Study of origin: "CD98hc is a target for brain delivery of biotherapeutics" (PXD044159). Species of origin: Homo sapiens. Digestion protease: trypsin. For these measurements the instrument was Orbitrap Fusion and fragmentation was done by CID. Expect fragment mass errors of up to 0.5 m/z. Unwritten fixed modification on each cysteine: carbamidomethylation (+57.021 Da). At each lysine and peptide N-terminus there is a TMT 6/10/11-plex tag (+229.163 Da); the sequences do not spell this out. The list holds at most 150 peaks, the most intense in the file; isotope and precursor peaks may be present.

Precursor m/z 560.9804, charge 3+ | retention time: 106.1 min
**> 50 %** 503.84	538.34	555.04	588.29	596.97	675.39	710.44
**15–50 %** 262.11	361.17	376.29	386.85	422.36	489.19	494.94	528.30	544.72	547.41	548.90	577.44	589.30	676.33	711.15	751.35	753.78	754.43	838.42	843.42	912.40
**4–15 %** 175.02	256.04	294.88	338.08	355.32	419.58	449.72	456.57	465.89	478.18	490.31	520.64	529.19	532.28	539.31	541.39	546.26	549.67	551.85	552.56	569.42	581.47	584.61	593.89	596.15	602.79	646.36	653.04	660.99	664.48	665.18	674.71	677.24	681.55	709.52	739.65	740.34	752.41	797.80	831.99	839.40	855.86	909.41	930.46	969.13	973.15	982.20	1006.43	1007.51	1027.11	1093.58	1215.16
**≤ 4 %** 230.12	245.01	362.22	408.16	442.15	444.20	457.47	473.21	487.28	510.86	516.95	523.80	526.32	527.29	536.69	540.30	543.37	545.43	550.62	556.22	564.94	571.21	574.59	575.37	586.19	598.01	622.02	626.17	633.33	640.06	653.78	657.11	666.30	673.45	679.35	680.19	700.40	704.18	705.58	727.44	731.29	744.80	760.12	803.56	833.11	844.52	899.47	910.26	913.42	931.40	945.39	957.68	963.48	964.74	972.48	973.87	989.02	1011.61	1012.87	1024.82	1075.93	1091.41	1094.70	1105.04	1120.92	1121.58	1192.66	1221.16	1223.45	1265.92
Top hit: QGIFPASYVQVSR (0.99)
PTMs: only the fixed ones | Chemical formula: C74[13C]4H122N19[15N]O21 | Monoisotopic mass: 1679.9198 Da | Mass error: -0.3 ppm | Explained intensity: 69% | Backbone bonds with an ion: 10 of 12 | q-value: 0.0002 | Protein: Vinexin (SORBS3, O60504) | Position in protein: 502-514 | Species: Homo sapiens | Observed mass: 1679.919 Da | Residues whose order the peaks leave open: Q1-I3
Labelled peaks: 175.02 -> y1; 262.11 -> y2; 361.17 -> y3; 362.22 -> y3 13C; 376.29 -> y6++; 386.85 -> b5++; 419.58 -> y7++; 422.36 -> b6++; 465.89 -> b7++; 489.19 -> y4; 490.31 -> y4 13C; 494.94 -> y9-H2O++; 503.84 -> y9++; 528.30 -> b3; 529.19 -> b3 13C; 538.34 -> b8-H2O++; 547.41 -> b8++; 555.04 -> p-H2O+++; 577.44 -> y10++; 588.29 -> y5; 589.30 -> y5 13C; 596.97 -> b9++; 660.99 -> b10++; 675.39 -> b4; 676.33 -> b4 13C; 710.44 -> b11++; 751.35 -> y6; 752.41 -> y6 13C; 753.78 -> b12++; 838.42 -> y7; 839.40 -> y7 13C; 843.42 -> b6; 844.52 -> b6 13C; 909.41 -> y8; 910.26 -> y8 13C; 930.46 -> b7; 931.40 -> b7 13C; 1006.43 -> y9; 1007.51 -> y9 13C; 1093.58 -> b8; 1094.70 -> b8 13C; 1192.66 -> b9